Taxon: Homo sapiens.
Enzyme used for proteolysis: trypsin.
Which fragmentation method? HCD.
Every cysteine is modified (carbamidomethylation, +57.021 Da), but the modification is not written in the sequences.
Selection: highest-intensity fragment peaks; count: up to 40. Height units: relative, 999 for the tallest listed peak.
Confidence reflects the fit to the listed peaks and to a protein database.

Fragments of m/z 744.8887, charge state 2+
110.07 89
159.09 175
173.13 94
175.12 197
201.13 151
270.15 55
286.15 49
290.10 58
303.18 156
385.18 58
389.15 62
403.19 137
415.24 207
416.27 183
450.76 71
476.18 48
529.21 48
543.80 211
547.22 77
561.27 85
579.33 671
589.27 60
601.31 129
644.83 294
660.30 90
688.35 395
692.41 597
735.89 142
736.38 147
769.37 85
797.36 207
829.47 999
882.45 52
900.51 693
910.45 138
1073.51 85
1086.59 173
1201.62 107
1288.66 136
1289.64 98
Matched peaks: 175.12 -> y1, 303.18 -> y2, 416.27 -> y3, 579.33 -> y4, 692.41 -> y5, 829.47 -> y6, 415.24 -> y6++, 900.51 -> y7, 450.76 -> y7++, 1086.59 -> y8, 543.80 -> y8++, 1201.62 -> y9, 601.31 -> y9++, 1288.66 -> y10, 644.83 -> y10++, 688.35 -> y11++, 201.13 -> b2, 403.19 -> b4, 589.27 -> b5, 660.30 -> b6, 797.36 -> b7, 910.45 -> b8, 1073.51 -> b9, 286.15 -> y2-NH3, 270.15 -> b3-H2O, 385.18 -> b4-H2O, 173.13 -> a2, 561.27 -> a5, 769.37 -> a7, 882.45 -> a8, 735.89 -> precursor-H2O++, 736.38 -> precursor-NH3++, 290.10 -> SSD internal, 389.15 -> SDW internal, 476.18 -> SSDW internal, 110.07 -> imm(H), 159.09 -> imm(W)
Top hit: LSSDWAHLYLQR
Est. probability: 0.99
Formula: C68H101N19O19
Precursor mass error: +7.2 ppm
Bond coverage: 11 of 11
Species: Homo sapiens
Measured neutral mass: 1487.763 Da